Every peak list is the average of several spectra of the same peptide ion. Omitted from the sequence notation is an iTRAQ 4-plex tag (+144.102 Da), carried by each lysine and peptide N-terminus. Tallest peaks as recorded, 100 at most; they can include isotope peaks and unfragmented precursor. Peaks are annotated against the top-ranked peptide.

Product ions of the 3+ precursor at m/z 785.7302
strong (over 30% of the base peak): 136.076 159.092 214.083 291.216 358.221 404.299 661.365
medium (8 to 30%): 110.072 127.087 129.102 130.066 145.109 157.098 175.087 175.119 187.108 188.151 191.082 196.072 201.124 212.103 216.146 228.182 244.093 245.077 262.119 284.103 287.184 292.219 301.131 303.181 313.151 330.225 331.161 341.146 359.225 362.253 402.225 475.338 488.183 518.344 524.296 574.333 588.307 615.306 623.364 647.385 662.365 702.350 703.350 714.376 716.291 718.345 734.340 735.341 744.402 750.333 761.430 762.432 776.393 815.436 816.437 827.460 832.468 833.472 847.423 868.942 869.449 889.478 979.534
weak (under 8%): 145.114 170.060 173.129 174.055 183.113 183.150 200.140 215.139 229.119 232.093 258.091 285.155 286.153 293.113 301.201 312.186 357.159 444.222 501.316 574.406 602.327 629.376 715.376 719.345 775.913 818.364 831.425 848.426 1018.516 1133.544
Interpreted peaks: y1 291.22; y2 404.30; W immonium 159.09; b4 734.34; y3 518.34; y5 761.43; whole tag 145.11; y6 832.47; b1 216.15; y6-NH3 815.44; y1 13C 292.22; b5 847.42; b4 13C 735.34; y4 647.39; a1 188.15; y7 979.53; y6 13C 833.47; y5 13C 762.43; y5-NH3 744.40; y6-NH3 13C 816.44; y3-NH3 501.32; y4-H2O 629.38; b5 13C 848.43
Call: AW(ox)W(ox)NLVNW(ox)NFANENLK [very high, 99%]
Share of listed intensity explained: 31%
Taxon: Plasmodium falciparum
Residues whose order the peaks leave open: W2-N4, V6-N9

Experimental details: Sampled organism(s): Plasmodium falciparum. Ions fragmented via HCD.